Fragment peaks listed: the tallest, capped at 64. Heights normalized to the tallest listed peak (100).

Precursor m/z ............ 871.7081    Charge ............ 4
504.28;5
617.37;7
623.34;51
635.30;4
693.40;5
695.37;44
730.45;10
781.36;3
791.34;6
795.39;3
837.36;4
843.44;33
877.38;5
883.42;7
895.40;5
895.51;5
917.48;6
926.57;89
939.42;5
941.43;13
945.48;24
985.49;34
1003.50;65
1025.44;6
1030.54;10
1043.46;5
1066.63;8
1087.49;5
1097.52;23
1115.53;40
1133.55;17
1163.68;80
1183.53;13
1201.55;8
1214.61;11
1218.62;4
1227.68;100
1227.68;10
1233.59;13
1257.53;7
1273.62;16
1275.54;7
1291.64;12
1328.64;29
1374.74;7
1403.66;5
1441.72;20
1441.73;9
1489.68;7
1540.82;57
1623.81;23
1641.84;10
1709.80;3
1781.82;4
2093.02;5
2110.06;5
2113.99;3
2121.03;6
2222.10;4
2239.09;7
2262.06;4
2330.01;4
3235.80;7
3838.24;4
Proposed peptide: IVDALQTSDRDNIVTPANWFPGM(ox)PVILPYPK
Reliability: 85%
Other contenders: IVDALQTSDRDNIVTPANWFP(ox)GMPVILPYPK 5%
The peaks do not settle the modification site.
PTMs: oxidation on M23; Mass error: +3.6 ppm; Share of listed intensity explained: 34%; Cleavages seen: 11 of 30; Protein's organism: Clostridioides difficile; Observed mass: 3482.803 Da
What each peak is (first sequence): y4+ (504.28), y5+ (617.37), b6-NH3+ (623.34), y6+ (730.45), y30++++ (843.44), y8+ (926.57), y10-CH4SO+ (1066.63), y11-CH4SO+ (1163.68), b11+ (1214.61), y11+ (1227.68), b12+ (1328.64), b13+ (1441.73), b15+ (1641.84), b19-NH3+ (2093.02), b19+ (2110.06)

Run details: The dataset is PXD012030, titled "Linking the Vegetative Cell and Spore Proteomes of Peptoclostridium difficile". Species of origin: Clostridioides difficile 630. The study compares the proteomes of Peptoclostridium difficile vegetative cells and spores. 15N-labelled vegetative cells are mixed with unlabelled spores for relative quantification of proteins shared or specific to each cell form. Sample details: strain: 630; method: 15N metabolic labelling; ZIC-HILIC fractionation; nanoLC FT-ICR MS/MS. The protease used was trypsin.